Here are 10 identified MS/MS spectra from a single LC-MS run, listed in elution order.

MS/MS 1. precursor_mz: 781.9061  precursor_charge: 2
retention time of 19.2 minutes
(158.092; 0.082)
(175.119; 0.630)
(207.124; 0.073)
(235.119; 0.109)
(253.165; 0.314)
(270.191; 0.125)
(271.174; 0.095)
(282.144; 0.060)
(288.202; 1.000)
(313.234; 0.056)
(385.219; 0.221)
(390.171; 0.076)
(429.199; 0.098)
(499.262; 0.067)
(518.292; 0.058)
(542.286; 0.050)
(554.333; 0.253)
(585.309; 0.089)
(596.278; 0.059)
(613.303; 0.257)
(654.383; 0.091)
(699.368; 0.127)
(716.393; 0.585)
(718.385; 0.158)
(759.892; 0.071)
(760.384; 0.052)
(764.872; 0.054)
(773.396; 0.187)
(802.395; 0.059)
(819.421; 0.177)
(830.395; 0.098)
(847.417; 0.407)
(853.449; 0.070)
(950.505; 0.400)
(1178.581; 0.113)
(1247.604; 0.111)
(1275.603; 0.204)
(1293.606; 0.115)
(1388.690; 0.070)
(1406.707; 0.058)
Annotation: y1 +R 175.12, y2 +L 288.20, y4 +TE 518.29, y6 +PT 716.39, y7 +H 853.45, y8 +P 950.51, y10 +NN 1178.58, y11 +D 1293.61, b2 +LR 270.19, b3 +D 385.22, b4 +N 499.26, b5 +N 613.30, b7 +PH 847.42, b11 1275.60, b12 +L 1388.69, y1-NH3 158.09, y2-NH3 271.17, y6-NH3 699.37, b2-NH3 253.17, b5-NH3 596.28, b7-NH3 830.40, a5 585.31, a7 819.42, a11 1247.60, p-NH3++ 773.40, internal-PH-CO 207.12, internal-PH 235.12, internal-PTTE 429.20
Hits:
- LRDNNPHPTTELR - 0.99
Modified residues: none

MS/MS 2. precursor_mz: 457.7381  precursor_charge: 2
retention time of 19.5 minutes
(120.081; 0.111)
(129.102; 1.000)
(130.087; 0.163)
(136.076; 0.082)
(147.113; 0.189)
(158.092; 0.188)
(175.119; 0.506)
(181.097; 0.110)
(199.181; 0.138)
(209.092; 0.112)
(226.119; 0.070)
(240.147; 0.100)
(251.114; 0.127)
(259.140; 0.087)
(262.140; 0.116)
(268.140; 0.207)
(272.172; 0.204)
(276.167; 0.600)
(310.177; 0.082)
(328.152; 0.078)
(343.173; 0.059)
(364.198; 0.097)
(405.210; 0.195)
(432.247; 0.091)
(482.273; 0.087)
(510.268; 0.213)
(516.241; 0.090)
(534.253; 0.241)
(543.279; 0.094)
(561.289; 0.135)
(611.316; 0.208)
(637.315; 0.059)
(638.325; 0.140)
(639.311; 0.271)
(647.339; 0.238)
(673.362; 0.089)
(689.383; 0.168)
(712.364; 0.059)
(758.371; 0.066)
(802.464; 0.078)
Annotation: y1 +R 175.12, y2 +T 276.17, y3 +E 405.21, y4 +E 534.25, y5 +L 647.34, b2 +(-17.03)-QR 268.14, b4 +LE 510.27, b5 +E 639.31, y1-NH3 158.09, y2-NH3 259.14, y4-H2O 516.24, b2-NH3 251.11, b3-NH3 364.20, a2 240.15, a4 482.27, a5 611.32
Hits:
- (-17.03)-QRLEETR - 0.99
Modified residues: cyclisation to pyroglutamate on the N-terminus
Looks chimeric with: ILKEGIDK, 2+, precursor 458.28. Ions: y1 147.11, y2 262.14, y4 432.25, y5 561.29, y6 689.38, y7 802.46

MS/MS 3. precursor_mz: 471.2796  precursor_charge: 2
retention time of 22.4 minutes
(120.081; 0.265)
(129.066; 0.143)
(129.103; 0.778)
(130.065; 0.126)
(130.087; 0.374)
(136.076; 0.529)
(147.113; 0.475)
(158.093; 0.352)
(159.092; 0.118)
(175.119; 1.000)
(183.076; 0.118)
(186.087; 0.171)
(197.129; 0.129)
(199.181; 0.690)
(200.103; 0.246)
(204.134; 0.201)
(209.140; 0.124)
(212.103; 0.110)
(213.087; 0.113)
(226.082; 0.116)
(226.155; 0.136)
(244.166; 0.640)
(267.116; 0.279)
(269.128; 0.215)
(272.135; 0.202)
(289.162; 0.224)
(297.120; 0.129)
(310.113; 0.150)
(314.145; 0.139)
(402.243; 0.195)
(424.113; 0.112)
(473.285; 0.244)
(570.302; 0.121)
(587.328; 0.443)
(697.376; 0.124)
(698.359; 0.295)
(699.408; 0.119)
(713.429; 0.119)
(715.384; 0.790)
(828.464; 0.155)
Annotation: y1 +R 175.12, y2 +N 289.16, y3 +I 402.24, y4 +A 473.29, y5 +N 587.33, y6 +Q 715.38, y7 +I 828.46, y1-NH3 158.09, y2-NH3 272.14, y5-NH3 570.30, y6-NH3 698.36, a2 199.18, internal-NA 186.09, internal-QNA 314.15
Hits:
- IIQNAINR - 0.99
Modified residues: none

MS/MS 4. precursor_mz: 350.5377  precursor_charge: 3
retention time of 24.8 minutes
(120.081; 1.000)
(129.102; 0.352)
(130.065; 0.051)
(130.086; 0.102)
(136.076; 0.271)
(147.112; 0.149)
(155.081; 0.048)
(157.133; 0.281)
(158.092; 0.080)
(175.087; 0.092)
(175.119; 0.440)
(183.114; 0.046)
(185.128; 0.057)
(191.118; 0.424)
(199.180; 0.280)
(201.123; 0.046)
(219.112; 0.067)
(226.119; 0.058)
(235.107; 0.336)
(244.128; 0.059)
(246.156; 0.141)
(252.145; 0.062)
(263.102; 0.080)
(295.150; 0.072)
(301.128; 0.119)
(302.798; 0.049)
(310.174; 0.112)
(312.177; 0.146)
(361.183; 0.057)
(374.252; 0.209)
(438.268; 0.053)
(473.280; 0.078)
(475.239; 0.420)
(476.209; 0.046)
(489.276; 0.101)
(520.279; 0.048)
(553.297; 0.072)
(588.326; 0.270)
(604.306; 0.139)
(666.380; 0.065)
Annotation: y1 +K 147.11, y2 +Y 310.17, y3 +K 438.27, y4 +D 553.30, y5 +L 666.38, y1-H2O 129.10, y1-NH3 130.09, imm Y 136.08
Hits:
- AQALLDKYK - 0.90
Modified residues: none

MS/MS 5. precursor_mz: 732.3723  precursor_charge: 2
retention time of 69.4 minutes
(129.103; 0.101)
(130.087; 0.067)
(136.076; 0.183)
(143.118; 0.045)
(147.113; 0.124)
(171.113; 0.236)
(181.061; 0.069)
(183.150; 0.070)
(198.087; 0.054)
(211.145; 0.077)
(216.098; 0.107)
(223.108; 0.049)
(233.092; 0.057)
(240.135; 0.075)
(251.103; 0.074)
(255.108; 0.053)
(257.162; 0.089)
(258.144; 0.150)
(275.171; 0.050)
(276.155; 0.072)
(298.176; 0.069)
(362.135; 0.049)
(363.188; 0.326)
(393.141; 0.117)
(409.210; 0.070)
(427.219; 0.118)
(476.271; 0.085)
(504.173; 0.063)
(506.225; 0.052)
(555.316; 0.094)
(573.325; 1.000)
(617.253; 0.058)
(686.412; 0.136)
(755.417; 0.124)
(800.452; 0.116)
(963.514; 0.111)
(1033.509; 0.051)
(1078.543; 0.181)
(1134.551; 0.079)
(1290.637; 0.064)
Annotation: y1 +K 147.11, y2 +E 276.16, y3 +S 363.19, y4 +L 476.27, y5 +P 573.33, y6 +L 686.41, y7 +N 800.45, y8 +Y 963.51, y9 +D 1078.54, b2 +IG 171.11, b3 +S 258.14, y1-H2O 129.10, y1-NH3 130.09, y5-H2O 555.32, b3-H2O 240.14, a2 143.12, internal-LP-CO 183.15, internal-SQ-H2O 198.09, internal-LP 211.15, internal-SQ 216.10, internal-PLS 298.18, internal-DYN 393.14, internal-PLSE 427.22, internal-DYNL 506.23, imm Y 136.08
Hits:
- IGSQDYNLPLSEK - 0.99
Modified residues: none

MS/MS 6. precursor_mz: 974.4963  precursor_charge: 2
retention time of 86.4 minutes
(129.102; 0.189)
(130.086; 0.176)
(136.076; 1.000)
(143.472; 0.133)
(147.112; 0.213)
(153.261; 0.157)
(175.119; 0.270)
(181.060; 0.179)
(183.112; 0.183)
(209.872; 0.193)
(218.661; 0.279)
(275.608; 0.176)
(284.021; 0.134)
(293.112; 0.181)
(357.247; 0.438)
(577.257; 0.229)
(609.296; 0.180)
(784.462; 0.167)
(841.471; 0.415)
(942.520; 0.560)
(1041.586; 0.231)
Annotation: y1 +K 147.11, y3 +PI 357.25, y8 841.47, y9 +T 942.52, y10 +V 1041.59, b5 577.26, y1-H2O 129.10, y1-NH3 130.09, internal-YE 293.11, imm Y 136.08
Hits:
- LGYENC(+57.02)GLVTGPQTTPIK - 0.90
Modified residues: carbamidomethylation on C6

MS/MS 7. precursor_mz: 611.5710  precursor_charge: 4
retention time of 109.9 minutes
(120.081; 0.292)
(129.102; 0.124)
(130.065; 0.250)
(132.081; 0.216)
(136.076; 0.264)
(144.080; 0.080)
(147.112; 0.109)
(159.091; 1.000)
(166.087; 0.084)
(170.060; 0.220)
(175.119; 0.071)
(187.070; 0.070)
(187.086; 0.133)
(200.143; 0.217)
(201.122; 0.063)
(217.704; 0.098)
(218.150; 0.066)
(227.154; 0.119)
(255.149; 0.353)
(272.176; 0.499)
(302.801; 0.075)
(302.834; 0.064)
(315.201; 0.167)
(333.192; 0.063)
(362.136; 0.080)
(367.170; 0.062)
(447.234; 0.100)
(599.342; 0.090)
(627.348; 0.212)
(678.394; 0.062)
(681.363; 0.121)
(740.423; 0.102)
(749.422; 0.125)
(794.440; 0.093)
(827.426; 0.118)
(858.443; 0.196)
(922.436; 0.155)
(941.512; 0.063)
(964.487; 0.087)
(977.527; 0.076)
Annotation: y1 +K 147.11, y2 +A 218.15, y3 +P 315.20, y7 681.36, y8 +L 794.44, y9 +F 941.51, b5 627.35, b6 +L 740.42, y1-H2O 129.10, y2-NH3 201.12, y18-H2O++ 964.49, internal-GTAH 367.17, imm F 120.08, imm Y 136.08
Hits:
- LLRDELQEGEYGVFLGTAHPAK - 0.90
Modified residues: none

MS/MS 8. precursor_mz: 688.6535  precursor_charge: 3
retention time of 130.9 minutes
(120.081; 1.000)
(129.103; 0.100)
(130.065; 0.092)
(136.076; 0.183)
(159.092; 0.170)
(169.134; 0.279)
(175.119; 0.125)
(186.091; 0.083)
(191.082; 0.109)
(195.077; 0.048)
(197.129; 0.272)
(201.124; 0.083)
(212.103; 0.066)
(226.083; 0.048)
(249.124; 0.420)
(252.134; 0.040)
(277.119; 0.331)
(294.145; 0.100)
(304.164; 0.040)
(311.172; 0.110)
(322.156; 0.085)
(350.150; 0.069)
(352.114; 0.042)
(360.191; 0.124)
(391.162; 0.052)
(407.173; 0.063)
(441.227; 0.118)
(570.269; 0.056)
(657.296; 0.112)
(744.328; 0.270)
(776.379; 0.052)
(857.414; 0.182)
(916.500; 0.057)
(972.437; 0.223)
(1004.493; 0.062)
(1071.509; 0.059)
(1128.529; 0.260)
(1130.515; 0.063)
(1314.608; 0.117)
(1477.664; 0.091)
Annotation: y1 +R 175.12, y2 +E 304.16, y4 +EH 570.27, y5 +S 657.30, y6 +S 744.33, y7 +L 857.41, y8 +D 972.44, y9 +V 1071.51, y10 +G 1128.53, y11 +W 1314.61, y12 +Y 1477.66, b2 +FE 277.12, b3 +N 391.16, a2 249.12, internal-PV-CO 169.13, internal-PV 197.13, internal-LS 201.12, internal-NP 212.10, internal-NPV 311.17, internal-YW-CO 322.16, internal-YW 350.15, internal-PVY 360.19, internal-YWG 407.17, imm F 120.08, imm Y 136.08, imm W 159.09
Hits:
- FENPVYWGVDLSSEHER - 0.99
Modified residues: none

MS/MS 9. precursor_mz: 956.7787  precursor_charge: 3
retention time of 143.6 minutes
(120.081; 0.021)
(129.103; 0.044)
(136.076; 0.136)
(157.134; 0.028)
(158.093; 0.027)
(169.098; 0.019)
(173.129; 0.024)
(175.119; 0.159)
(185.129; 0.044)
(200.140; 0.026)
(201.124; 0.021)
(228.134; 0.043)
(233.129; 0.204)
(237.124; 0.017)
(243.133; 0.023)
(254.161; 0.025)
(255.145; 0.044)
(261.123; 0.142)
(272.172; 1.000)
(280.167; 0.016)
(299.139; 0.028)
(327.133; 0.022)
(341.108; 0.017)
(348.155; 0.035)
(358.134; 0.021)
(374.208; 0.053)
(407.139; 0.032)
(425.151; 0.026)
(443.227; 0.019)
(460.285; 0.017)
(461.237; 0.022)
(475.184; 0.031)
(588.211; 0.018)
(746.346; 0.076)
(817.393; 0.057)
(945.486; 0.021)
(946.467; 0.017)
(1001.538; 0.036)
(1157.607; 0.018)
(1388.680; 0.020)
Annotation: y1 +R 175.12, y2 +P 272.17, y6 746.35, y7 +A 817.39, y8 +K 945.49, b2 +IS 201.12, b4 +PY 461.24, y1-NH3 158.09, y2-H2O 254.16, y2-NH3 255.15, b3-H2O 280.17, b4-H2O 443.23, a2 173.13, internal-AP 169.10, internal-KA 200.14, internal-IN 228.13, internal-PY-CO 233.13, internal-EI 243.13, internal-PY 261.12, internal-YY-CO 299.14, internal-YY 327.13, internal-SPY 348.16, internal-NNE 358.13, internal-PYL 374.21, internal-C(+57.02)TY-H2O 407.14, internal-C(+57.02)TY 425.15, internal-PFDD 475.18, internal-C(+57.02)TYY 588.21, imm F 120.08, imm Y 136.08
Hits:
- ISPYLC(+57.02)TYYYEINNEKAPFDDPR - 0.90
Modified residues: carbamidomethylation on C6

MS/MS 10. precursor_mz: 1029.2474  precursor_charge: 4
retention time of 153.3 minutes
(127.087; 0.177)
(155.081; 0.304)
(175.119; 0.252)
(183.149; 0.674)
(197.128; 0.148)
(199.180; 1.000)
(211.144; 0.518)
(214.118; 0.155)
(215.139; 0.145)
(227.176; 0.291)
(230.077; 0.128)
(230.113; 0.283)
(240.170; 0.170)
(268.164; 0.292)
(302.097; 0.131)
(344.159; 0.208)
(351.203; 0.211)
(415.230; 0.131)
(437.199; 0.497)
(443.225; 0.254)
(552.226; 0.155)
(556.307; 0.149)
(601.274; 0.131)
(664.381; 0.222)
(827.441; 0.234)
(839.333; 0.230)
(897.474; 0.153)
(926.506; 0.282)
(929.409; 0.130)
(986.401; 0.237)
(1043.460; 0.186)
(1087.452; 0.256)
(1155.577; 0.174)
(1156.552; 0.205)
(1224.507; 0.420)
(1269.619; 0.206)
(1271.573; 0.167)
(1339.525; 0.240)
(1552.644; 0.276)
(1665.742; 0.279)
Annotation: y1 +R 175.12, y3 +MM 437.20, y4 +D 552.23, y7 +SAE 839.33, y8 +F 986.40, y9 +T 1087.45, y10 +H 1224.51, y11 +D 1339.53, y13 +NV 1552.64, y14 +I 1665.74, b2 +II 227.18, b7 664.38, b8 +Y 827.44, b9 +V 926.51, b11 +ND 1155.58, b12 +N 1269.62, a2 199.18, internal-GP-CO 127.09, internal-GP 155.08, internal-PI-CO 183.15, internal-IT-H2O 197.13, internal-PI 211.14, internal-VN 214.12, internal-IT 215.14, internal-ND 230.08, internal-TQ 230.11, internal-GPI 268.16, internal-DEG 302.10, internal-TQN 344.16, internal-TQNV 443.23
Hits:
- IIGATAHYVNDNLDEGPIITQNVINVDHTFSAEDMMR - 0.90
Modified residues: none

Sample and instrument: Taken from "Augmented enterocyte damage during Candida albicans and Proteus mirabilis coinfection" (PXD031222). Organisms in this study: Candida albicans and Proteus mirabilis HI4320. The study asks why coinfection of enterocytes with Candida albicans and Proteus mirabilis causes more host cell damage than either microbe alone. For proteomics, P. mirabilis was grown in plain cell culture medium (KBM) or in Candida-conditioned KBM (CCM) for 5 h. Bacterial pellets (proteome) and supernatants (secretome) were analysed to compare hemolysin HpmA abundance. The proteins underwent trypsin digestion. Note that the instrument was Q Exactive HF.